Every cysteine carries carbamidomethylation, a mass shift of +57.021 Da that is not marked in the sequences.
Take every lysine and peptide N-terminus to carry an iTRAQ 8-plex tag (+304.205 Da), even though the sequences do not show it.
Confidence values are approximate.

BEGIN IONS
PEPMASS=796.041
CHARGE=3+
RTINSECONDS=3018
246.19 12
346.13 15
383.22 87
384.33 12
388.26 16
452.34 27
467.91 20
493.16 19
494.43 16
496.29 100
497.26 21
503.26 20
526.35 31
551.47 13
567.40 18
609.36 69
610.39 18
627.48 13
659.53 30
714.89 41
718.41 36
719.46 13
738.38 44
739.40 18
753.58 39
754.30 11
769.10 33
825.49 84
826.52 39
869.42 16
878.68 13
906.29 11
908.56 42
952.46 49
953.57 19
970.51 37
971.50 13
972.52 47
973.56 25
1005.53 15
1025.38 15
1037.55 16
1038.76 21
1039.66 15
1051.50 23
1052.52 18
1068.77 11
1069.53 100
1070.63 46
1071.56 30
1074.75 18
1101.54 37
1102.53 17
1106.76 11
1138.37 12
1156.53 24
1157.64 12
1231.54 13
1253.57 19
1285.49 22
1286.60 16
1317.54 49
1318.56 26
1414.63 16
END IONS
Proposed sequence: M(ox)DTNSTVSEEM(ox)SEIIHAR (99%)
Elemental formula: C89[13C]7H160N27[15N]O38S2 | Bonds covered: 15 of 17 | Order taken from the database: T3-S5
Labelled peaks: 246.19 y2 | 383.22 y3 | 384.33 y3 isotope | 452.34 b1 | 496.29 y4 | 497.26 y4 isotope | 551.47 y9 2+ | 567.40 b2 | 609.36 y5 | 610.39 y5 isotope | 659.53 y11 2+ | 738.38 y6 | 739.40 y6 isotope | 825.49 y7 | 826.52 y7 isotope | 869.42 b5 | 952.46 b6-H2O | 953.57 b6-H2O isotope | 970.51 b6 | 971.50 b6 isotope | 972.52 y8 | 973.56 y8 isotope | 1051.50 b7-H2O | 1069.53 b7 | 1070.63 b7 isotope | 1101.54 y9 | 1102.53 y9 isotope | 1106.76 b17 2+ | 1156.53 b8 | 1157.64 b8 isotope | 1285.49 b9 | 1286.60 b9 isotope | 1317.54 y11 | 1318.56 y11 isotope | 1414.63 b10

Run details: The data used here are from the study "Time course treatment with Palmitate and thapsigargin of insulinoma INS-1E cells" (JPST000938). The sample derives from Rattus rattus. Experimental condition: material: INS-1E insulinoma cells; strain: INS-1E. The protease here was trypsin. Spectra from LTQ Orbitrap Velos, fragmentation method CID. The fragment scans are low resolution (about ±0.5 m/z).